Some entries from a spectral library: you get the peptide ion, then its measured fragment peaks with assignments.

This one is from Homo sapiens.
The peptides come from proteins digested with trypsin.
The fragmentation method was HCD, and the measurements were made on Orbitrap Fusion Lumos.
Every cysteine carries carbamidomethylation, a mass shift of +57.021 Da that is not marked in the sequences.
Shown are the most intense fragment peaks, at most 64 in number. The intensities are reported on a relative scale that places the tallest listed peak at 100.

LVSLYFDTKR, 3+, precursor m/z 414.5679
110.071=2
115.087=2
120.081=7 Imm-F
129.102=4
136.076=51 Imm-Y
143.081=2
147.113=2
157.133=2
158.092=1 y1-NH3
159.113=3 int VS-CO
173.128=74 int SL-CO
175.119=17 y1
185.128=2
185.165=66 a2
187.107=4 int VS
199.180=3
201.123=20 int SL
202.634=4 y3^2
213.160=12 b2
230.150=2 int TK
249.160=7 int LY-CO
277.155=2 int LY
282.181=7 b3-H2O
283.144=11 int YF-CO
286.187=1 y2-NH3
300.192=2 b3
303.214=3 y2
311.139=2 int YF
319.165=2
326.966=1
333.682=8 y5^2
344.976=14
360.235=1
364.187=6 int SLY
387.235=2 y3-NH3
387.271=2
404.261=26 y3
406.701=2 y6-NH3^2
409.219=3
426.166=3 int YFD
445.277=2
471.755=7 y7^2
501.278=1 y4-H2O
502.261=2 y4-NH3
502.298=5
506.271=2 y8-H2O^2
515.271=11 y8^2
519.288=36 y4
522.303=3
564.806=1 y9^2
573.335=10
608.339=2
629.415=3
648.346=2 y5-H2O
649.331=3 y5-NH3
666.356=79 y5
674.334=1
686.418=7
811.408=2 y6-H2O
812.396=4 y6-NH3
829.419=100 y6
942.503=8 y7
1029.534=6 y8
1039.518=2
Estimated probability: 99%

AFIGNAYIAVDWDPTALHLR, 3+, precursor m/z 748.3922
120.081=29 Imm-F
129.102=6
136.076=9 Imm-Y
159.092=11 Imm-W
171.113=6 int IG
175.119=6 y1
178.286=5
185.128=5 int IA
191.118=49 a2
219.113=44 b2
233.165=5
243.109=12 int GNA
249.160=7 int YI-CO
277.154=6 int YI
285.087=4
285.156=5 int IGN
288.203=6 y2
302.113=6 int DW
332.196=5 b3
348.192=11 int AYI
349.150=6 int NAY
356.192=6 int IGNA
361.151=4
378.177=5
389.145=5
404.245=22 y7^2
406.172=8 int GNAY
417.140=5 int DWD
425.261=9 y3
444.188=4
460.183=4
474.235=7
486.235=8 b5-NH3
502.230=8
508.236=4
519.256=8
538.346=8 y4
557.271=5 b6-NH3
573.267=6
574.297=4 b6
590.294=5
609.382=8 y5
632.341=4
697.365=8 y12^2
710.430=8 y6
720.336=5 b7-NH3
753.906=6 y13^2
790.463=4 y7-NH3
807.483=100 y7
835.437=6 y14^2
922.509=23 y8
956.488=9 y17^2
1013.031=5 y18^2
1014.461=5
1071.483=4
1072.484=4
1108.589=25 y9
1219.559=4
1223.615=44 y10
1269.561=6
1322.683=19 y11
1382.650=4
1393.720=33 y12
1506.804=9 y13
Estimated probability: 99%

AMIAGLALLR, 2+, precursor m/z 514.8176
114.235=5
114.286=5
120.081=25
121.722=5
121.772=6
121.777=6
121.782=5
127.086=15
129.102=7
129.864=5
130.031=7
130.036=7
130.042=6
136.075=7
139.085=5
139.152=6
139.159=8
149.206=5
149.268=6
149.276=6
157.046=5
160.529=5
160.545=6
169.133=6
170.920=6
173.046=6
175.090=25 a2
175.119=10 y1
178.282=100
185.128=7
187.162=7
187.250=7
187.260=7
199.145=7
203.085=18 b2
203.178=7
217.136=6
220.923=6
221.230=7
227.175=9
233.165=11
241.811=6
265.667=6
288.202=7 y2
303.215=6
316.169=11 b3
384.151=6
402.245=17
465.544=8
497.236=18
523.261=10
535.716=8
538.263=11
606.282=7
628.415=8
636.285=6
636.345=7
642.430=50 y6
713.467=59 y7
752.393=12
767.385=18
826.551=34 y8
914.455=15
973.159=7
Estimated probability: 99%